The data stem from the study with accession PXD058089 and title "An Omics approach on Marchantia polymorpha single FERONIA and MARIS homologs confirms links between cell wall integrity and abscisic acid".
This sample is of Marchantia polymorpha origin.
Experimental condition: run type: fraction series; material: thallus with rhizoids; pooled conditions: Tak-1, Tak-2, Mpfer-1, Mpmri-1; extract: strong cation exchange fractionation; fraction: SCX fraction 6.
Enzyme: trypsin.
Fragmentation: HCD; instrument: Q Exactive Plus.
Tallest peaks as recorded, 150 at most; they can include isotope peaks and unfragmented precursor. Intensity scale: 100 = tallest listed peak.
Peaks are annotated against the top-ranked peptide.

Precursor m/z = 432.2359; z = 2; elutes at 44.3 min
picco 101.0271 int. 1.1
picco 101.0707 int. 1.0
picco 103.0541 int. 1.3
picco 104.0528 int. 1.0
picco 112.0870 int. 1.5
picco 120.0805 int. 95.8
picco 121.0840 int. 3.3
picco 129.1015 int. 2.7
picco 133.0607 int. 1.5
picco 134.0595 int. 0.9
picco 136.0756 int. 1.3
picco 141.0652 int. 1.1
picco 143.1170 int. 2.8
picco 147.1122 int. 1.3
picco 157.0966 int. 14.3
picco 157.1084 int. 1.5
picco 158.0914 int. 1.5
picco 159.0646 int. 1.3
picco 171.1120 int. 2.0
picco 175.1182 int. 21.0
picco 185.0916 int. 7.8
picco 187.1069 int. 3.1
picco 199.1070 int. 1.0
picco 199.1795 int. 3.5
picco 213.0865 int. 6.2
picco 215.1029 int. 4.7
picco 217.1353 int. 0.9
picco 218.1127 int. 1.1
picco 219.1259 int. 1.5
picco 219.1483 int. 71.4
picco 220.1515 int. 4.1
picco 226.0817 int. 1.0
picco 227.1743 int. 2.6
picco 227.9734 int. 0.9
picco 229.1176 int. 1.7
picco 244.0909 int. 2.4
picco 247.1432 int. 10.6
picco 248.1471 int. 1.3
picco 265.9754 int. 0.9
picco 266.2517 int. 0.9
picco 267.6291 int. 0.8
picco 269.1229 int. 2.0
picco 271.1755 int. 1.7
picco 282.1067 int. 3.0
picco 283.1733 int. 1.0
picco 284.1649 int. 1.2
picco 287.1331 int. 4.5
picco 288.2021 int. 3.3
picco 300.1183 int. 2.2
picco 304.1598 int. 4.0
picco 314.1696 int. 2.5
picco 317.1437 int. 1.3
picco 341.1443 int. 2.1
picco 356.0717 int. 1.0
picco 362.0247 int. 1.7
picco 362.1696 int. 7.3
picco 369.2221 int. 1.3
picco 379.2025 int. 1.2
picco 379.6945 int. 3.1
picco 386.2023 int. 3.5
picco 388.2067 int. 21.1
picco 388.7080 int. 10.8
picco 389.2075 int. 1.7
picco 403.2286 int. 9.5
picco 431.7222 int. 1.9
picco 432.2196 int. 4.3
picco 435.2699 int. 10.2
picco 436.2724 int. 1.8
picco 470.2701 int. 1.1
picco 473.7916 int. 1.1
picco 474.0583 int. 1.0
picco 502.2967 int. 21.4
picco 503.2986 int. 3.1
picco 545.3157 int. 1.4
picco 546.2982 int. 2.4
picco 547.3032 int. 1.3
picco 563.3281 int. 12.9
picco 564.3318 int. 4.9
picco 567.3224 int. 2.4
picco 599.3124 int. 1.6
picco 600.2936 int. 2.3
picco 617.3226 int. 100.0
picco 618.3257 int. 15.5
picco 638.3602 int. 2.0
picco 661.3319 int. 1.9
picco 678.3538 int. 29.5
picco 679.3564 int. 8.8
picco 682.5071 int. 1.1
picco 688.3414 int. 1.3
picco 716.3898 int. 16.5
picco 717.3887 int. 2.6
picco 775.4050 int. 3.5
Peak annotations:
| m/z | ion |
|---|---|
| 175.1182 | y1 +R |
| 304.1598 | y2 +E |
| 403.2286 | y3 +V |
| 502.2967 | y4 +V |
| 617.3226 | y5 +D |
| 716.3898 | y6 +V |
| 247.1432 | b2 +FV |
| 362.1696 | b3 +D |
| 157.1084 | y1-H2O |
| 158.0914 | y1-NH3 |
| 287.1331 | y2-NH3 |
| 386.2023 | y3-NH3 |
| 599.3124 | y5-H2O |
| 600.2936 | y5-NH3 |
| 219.1483 | a2 |
| 187.1069 | internal VD-CO |
| 215.1029 | internal VD |
| 229.1176 | internal VE |
| 314.1696 | internal VDV |
| 112.0870 | Imm-R-NH3 |
| 120.0805 | Imm-F |
| 121.0840 | Imm-F iso1 |
| 220.1515 | a2 iso1 |
| 248.1471 | b2 iso1 |
| 503.2986 | y4 iso1 |
| 618.3257 | y5 iso1 |
| 717.3887 | y6 iso1 |
Candidate sequences:
  FVDVVER [0.99]
Mods: none
Intensity explained: 65%
Bond coverage: 6 of 6
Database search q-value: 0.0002
Neutral mass: 862.457 Da
Likely interfering peptide: SPDQFLR (2+), giving b2 185.0916, y2 288.2021, b3 300.1183, y3 435.2699, y4 563.3281, y5 678.3538, y6 775.4050